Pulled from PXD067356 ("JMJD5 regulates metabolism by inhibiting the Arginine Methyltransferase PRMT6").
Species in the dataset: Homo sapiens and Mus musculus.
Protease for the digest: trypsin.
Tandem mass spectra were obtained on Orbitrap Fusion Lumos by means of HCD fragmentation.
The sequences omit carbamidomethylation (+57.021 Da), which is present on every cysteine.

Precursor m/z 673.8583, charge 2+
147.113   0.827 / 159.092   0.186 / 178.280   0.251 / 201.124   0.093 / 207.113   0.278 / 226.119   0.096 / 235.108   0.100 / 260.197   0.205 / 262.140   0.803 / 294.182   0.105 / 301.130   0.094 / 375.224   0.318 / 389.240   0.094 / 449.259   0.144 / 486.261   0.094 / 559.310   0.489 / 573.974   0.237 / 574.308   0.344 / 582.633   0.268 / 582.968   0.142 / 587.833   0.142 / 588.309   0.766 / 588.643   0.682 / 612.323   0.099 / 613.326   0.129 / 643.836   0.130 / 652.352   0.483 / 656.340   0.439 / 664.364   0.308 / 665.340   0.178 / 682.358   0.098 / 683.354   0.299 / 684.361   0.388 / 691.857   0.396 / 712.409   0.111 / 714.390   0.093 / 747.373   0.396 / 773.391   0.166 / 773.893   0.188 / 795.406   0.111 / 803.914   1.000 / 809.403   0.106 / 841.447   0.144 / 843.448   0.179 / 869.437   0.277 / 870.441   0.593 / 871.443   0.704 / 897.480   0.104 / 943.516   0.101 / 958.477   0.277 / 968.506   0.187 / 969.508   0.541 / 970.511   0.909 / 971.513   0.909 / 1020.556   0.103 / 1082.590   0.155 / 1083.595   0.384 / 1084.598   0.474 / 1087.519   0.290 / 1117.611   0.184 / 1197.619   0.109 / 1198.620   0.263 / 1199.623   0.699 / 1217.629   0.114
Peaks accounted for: none
Peptide matches: no peptide assigned
Neutral mass: 1345.702 Da